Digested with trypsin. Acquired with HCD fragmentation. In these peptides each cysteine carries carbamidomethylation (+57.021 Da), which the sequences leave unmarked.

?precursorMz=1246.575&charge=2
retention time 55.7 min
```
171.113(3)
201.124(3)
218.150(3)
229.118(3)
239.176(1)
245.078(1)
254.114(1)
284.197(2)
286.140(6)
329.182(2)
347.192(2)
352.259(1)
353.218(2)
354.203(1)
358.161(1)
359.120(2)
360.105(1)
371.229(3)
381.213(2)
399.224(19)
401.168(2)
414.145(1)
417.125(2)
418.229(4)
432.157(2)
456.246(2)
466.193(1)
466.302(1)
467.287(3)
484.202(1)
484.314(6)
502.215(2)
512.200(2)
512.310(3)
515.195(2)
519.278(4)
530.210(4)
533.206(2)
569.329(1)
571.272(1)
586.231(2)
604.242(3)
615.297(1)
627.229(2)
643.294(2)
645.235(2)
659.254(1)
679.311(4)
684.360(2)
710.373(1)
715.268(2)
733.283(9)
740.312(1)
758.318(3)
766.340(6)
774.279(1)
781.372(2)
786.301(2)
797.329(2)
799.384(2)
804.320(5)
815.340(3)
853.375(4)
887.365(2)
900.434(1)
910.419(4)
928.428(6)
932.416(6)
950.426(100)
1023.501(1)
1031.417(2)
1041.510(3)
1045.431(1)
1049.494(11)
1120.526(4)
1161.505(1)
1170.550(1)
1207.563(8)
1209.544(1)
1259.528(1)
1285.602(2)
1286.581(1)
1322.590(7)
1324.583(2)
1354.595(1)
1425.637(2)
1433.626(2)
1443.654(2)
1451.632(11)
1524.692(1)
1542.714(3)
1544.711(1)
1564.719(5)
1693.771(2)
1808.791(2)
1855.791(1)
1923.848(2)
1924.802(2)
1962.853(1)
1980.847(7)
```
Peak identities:
ion	m/z
b(2)	171.113
y(2)-NH3	201.124
y(2)	218.150
int. LD	229.118
int. DE	245.078
b(3)	284.197
int. GLD	286.140
y(3)-H2O	329.182
y(3)	347.192
int. DEI	358.161
int. DDE	360.105
a(4)	371.229
b(4)-H2O	381.213
b(4)	399.224
int. DIGD	401.168
int. GDDE	417.125
y(4)	418.229
int. PSSC	432.157
a(5)	484.314
b(5)	512.310
y(5)	519.278
int. PSSCT	533.206
b(6)	569.329
int. PSSCTA	604.242
y(6)	679.311
b(7)	684.360
y(7)	766.340
b(8)-H2O	781.372
b(8)	799.384
y(8)	853.375
a(9)	900.434
b(9)-H2O	910.419
b(9)	928.428
y(9)-H2O	932.416
y(9)	950.426
b(10)-H2O	1023.501
b(10)	1041.510
y(10)	1049.494
y(11)	1120.526
y(22)++	1161.505
b(11)	1170.550
y(12)	1207.563
y(13)	1322.590
b(13)-H2O	1354.595
b(14)-H2O	1425.637
y(14)-H2O	1433.626
b(14)	1443.654
y(14)	1451.632
b(15)-H2O	1524.692
b(15)	1542.714
y(15)	1564.719
y(16)	1693.771
y(17)	1808.791
y(19)	1980.847
Candidate peptides:
1. LGLDIGDDEIEDSAVPSSCTAEAK	99%
Modified residues: only the fixed ones
Elemental formula: C102H166N26O44S
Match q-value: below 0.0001
Precursor neutral mass: 2491.135 Da
Stretches of unproven order: L1-G2, A23-K24